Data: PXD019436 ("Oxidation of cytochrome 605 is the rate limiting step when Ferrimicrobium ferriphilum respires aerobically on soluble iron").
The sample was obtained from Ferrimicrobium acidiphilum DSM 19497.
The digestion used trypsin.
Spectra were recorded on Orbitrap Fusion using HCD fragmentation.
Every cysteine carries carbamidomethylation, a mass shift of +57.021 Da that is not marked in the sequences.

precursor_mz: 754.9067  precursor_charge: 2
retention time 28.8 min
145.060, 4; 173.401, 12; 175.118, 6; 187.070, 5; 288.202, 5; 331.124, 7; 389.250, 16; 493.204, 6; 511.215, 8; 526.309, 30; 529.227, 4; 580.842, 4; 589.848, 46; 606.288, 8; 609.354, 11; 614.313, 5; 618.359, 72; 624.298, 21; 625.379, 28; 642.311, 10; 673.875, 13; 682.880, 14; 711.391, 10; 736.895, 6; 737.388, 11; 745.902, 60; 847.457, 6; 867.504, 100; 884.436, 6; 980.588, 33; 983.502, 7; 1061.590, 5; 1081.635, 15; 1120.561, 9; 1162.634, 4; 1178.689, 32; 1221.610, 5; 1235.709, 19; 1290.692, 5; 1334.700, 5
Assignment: SGEGPTLLEVHTLR
Probability correct: 99%
Runners-up: none close
Calculated monoisotopic mass: 1507.7995 Da
Mass error: -0.4 ppm
Residues whose order the peaks leave open: L8-E9
What each peak is: 145.060 = b2, 175.118 = y1, 187.070 = internal-GE, 288.202 = y2, 331.124 = b4, 389.250 = y3, 511.215 = b6-H2O, 526.309 = y4, 529.227 = b6, 580.842 = y10-H2O^2+, 589.848 = y10^2+, 609.354 = y11-H2O^2+, 614.313 = a7, 618.359 = y11^2+, 624.298 = b7-H2O, 625.379 = y5, 642.311 = b7, 673.875 = y12-H2O^2+, 682.880 = y12^2+, 711.391 = y13^2+, 737.388 = b8-H2O, 745.902 = precursor-H2O^2+, 867.504 = y7, 884.436 = b9, 980.588 = y8, 983.502 = b10, 1081.635 = y9, 1120.561 = b11, 1178.689 = y10, 1221.610 = b12, 1235.709 = y11, 1334.700 = b13